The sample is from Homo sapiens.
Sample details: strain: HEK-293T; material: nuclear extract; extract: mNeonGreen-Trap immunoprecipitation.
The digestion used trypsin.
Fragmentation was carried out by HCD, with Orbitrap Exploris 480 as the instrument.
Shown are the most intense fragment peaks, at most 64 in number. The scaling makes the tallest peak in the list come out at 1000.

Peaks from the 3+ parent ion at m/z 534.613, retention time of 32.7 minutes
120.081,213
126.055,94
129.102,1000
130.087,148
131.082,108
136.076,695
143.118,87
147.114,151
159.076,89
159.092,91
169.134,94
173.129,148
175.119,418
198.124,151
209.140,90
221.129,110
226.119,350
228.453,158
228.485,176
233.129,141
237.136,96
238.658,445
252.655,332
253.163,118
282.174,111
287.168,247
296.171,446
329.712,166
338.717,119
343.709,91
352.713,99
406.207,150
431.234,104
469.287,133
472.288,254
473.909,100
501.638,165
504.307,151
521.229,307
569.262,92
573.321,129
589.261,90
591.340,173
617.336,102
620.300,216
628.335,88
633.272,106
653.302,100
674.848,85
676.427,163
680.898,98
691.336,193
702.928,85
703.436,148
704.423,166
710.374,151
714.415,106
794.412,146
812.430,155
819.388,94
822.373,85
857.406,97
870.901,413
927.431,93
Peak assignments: {"y1": 175.119, "y4": 406.207, "y5": 521.229, "y6": 620.300, "y7": 691.336, "b6": 628.335, "b8": 812.430, "b8-H2O": 794.412}
Candidate peptides:
1) TLREAGPSVAVDSSGR (prob. 0.90)
Elemental formula: C65H112N22O25 | Matched intensity: 15% | Backbone bonds with an ion: 7 of 15 | Species: Homo sapiens | Precursor neutral mass: 1600.817 Da | Residues the ladder does not order: T1-G6, P7-S8, S13-G15